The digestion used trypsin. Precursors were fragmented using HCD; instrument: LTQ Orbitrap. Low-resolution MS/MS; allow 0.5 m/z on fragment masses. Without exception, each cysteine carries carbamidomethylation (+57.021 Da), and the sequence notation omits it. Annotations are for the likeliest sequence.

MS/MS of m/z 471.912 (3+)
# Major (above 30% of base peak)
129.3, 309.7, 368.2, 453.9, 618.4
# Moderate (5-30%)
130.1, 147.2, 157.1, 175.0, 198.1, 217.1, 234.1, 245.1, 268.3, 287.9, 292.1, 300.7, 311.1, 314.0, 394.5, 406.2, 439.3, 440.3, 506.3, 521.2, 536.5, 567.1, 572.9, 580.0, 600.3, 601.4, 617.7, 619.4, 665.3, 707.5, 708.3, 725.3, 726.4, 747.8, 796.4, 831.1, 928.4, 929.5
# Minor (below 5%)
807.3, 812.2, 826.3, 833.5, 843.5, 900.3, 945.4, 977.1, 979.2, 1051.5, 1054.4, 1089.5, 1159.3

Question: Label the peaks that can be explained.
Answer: y1 = 147.2 | y2 = 234.1 | y4 = 406.2 | y5 = 521.2 | y6 = 618.4 | y6^2 = 309.7 | y10 = 928.4 | b2 = 245.1 | b5^2 = 292.1 | b7 = 725.3 | b8 = 796.4 | y6-H2O = 600.3 | y6-NH3 = 601.4 | b7-H2O = 707.5 | b7-NH3 = 708.3 | y2-NH3 or a2 = 217.1 | y6+i = 619.4 | b7+i = 726.4 | y10+i = 929.5

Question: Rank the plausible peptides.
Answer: {"DEIKPAAAPDTASK": "very strong, 99%"}

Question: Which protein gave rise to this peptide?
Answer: procollagen-proline 3-dioxygenase (p3h1, A0A0R4I9E8), residues 445 to 458.

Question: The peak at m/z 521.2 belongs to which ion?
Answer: The signal at m/z 521.2 corresponds to y5, namely the last 5 residues (DTASK), charge 1+.